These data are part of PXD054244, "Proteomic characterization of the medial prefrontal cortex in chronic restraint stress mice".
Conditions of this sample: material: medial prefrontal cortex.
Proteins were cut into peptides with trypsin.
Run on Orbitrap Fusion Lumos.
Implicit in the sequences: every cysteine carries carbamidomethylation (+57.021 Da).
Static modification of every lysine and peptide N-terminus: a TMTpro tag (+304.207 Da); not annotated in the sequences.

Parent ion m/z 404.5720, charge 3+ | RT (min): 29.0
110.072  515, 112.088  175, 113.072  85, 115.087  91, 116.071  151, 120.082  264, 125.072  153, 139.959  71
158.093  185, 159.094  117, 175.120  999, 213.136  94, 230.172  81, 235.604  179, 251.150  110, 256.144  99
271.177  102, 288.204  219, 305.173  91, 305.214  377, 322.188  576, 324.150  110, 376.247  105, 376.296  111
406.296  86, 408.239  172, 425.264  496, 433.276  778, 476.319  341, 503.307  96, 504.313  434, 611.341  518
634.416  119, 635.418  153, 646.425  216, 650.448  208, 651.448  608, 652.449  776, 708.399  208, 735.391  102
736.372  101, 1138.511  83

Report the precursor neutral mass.
The expression (m/z − 1.00728) × 3 evaluates to 1210.694 Da.

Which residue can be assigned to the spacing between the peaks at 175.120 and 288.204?
Between the peaks lies a gap of 113.084, matching leucine or isoleucine (L/I), for which the residue mass is 113.084.

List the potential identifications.
1. AGAPWHLR [99%]

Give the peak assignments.
| m/z | ion |
|---|---|
| 175.120 | y(1) |
| 288.204 | y(2) |
| 425.264 | y(3) |
| 213.136 | y(3) 2+ |
| 611.341 | y(4) |
| 708.399 | y(5) |
| 433.276 | b(2) |
| 504.313 | b(3) |
| 158.093 | y(1)-NH3 |
| 271.177 | y(2)-NH3 |
| 408.239 | y(3)-NH3 |
| 476.319 | a(3) |
| 251.150 | int HL |
| 110.072 | Imm-H |
| 112.088 | Imm-R-NH3 |
| 159.094 | Imm-W |
| 305.214 | tag ion |

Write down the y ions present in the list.
y1, y2, y3, y4 and y5.

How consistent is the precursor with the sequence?
theoretical_mz=404.5705; error=+3.8 ppm.